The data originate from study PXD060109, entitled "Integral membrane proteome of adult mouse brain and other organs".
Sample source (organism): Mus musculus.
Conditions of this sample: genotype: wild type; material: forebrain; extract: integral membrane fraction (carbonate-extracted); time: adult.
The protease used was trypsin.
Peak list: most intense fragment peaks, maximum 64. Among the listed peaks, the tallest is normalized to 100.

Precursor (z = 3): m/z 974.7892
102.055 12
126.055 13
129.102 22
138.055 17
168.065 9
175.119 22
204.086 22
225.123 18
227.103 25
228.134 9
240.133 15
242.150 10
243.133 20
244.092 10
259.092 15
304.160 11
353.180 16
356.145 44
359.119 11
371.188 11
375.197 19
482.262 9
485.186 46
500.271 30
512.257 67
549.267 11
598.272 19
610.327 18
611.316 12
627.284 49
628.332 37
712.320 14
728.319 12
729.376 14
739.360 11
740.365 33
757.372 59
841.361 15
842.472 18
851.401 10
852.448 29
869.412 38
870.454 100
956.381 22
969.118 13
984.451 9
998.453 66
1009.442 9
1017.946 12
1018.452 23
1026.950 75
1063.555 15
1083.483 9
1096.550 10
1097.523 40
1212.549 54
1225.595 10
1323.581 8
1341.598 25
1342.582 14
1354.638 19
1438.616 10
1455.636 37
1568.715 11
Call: (+27.99)-LTQKEEIPEEELNEDVEEIDHAER
Estimated probability: 0.90
Chemical formula: C122H192N32O51
Calculated monoisotopic mass: 2921.3414 Da
Precursor neutral mass: 2921.346 Da
Annotated peaks:
102.055	immonium E
175.119	y1
225.123	b2-H2O
227.103	PE internal
228.134	LN internal
243.133	b2
244.092	NE internal
259.092	EE internal
304.160	y2
353.180	b3-H2O
356.145	PEE internal
359.119	NED internal
371.188	b3
375.197	y3
482.262	b4-NH3
485.186	PEEE internal
500.271	KEEI internal
512.257	y4
549.267	y9²⁺
598.272	y10-NH3²⁺
610.327	b5-H2O
627.284	y5
628.332	b5
728.319	y12²⁺
729.376	a6
739.360	b6-H2O
740.365	y6
757.372	b6
851.401	y7-H2O
852.448	b7-H2O
869.412	y7
870.454	b7
969.118	precursor-NH3³⁺
998.453	y8
1017.946	y17-H2O²⁺
1018.452	y17-H2O²⁺ M+1
1026.950	y17²⁺
1083.483	y18²⁺
1096.550	b9
1097.523	y9
1212.549	y10
1225.595	b10
1323.581	y11-H2O
1341.598	y11
1354.638	b11
1438.616	y12-NH3
1455.636	y12
1568.715	y13